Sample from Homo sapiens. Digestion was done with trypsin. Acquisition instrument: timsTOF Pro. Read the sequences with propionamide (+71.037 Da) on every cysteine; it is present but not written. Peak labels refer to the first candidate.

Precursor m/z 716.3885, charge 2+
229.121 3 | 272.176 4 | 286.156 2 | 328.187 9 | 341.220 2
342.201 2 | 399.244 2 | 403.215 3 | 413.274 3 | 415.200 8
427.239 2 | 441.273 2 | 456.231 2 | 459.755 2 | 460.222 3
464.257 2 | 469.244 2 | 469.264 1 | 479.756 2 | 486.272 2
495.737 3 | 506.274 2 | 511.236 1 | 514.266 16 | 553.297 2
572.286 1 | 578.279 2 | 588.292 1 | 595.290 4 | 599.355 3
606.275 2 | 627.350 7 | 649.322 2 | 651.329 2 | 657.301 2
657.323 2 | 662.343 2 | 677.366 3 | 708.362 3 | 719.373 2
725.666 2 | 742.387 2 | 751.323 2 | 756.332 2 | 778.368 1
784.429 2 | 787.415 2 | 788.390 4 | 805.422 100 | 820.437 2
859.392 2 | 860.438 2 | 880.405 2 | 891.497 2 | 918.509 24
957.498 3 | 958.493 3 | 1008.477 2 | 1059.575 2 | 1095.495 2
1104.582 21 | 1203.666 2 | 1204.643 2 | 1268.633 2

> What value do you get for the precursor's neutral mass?
1430.762 Da, found by subtracting 1.00728 from the m/z and multiplying the difference by 2.

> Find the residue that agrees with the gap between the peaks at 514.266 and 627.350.
Observed 113.084, residue mass 113.084, matched to leucine or isoleucine (L/I).

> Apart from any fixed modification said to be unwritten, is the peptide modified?
The answer is no.

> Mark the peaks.
m/z 595.290: y4
m/z 708.362: y5
m/z 805.422: y6
m/z 403.215: y6²⁺
m/z 918.509: y7
m/z 459.755: y7²⁺
m/z 1104.582: y8
m/z 1203.666: y9
m/z 229.121: b2
m/z 328.187: b3
m/z 514.266: b4
m/z 627.350: b5
m/z 787.415: y6-H2O
m/z 788.390: y6-NH3
m/z 486.272: a4
m/z 599.355: a5
m/z 286.156: int VW

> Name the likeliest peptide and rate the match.
DLVWLPIEQYR (confident)

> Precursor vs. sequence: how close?
The theoretical m/z is 716.3852, which gives an error of +4.6 ppm.

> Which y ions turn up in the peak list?
y4, y5, y6, y7, y8 and y9.